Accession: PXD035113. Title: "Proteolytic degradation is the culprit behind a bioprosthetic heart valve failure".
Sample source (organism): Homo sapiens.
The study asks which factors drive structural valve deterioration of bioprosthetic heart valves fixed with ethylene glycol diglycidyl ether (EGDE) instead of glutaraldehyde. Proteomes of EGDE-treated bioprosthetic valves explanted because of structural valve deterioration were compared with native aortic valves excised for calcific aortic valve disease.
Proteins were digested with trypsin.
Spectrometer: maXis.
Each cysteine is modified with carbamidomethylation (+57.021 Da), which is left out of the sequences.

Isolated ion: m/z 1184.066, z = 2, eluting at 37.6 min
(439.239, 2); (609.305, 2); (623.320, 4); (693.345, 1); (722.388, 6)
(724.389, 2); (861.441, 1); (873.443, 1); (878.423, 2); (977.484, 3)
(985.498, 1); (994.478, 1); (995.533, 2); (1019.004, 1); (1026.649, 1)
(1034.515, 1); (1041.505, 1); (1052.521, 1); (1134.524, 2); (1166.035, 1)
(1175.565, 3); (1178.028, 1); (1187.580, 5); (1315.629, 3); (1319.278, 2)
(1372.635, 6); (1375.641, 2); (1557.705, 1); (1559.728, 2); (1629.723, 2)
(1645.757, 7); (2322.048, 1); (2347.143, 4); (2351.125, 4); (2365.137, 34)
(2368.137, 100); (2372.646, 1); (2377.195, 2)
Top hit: FYAAGLVSWGPQCGTYGLYTR
Posterior probability: 90%
Chemical formula: C110H155N27O30S; Monoisotopic mass: 2366.1154 Da; Backbone bonds with an ion: 5 of 20; From protein: Complement C1s subcomponent (C1S, P09871); Protein positions: 647-667; Taxon: Homo sapiens; Measured neutral mass: 2366.117 Da
Fragment matches: b6 at 623.320, b7 at 722.388, y7 at 873.443, b9-18 at 977.484, b10-18 at 1034.515, b10 at 1052.521, y12 at 1372.635, y14 at 1645.757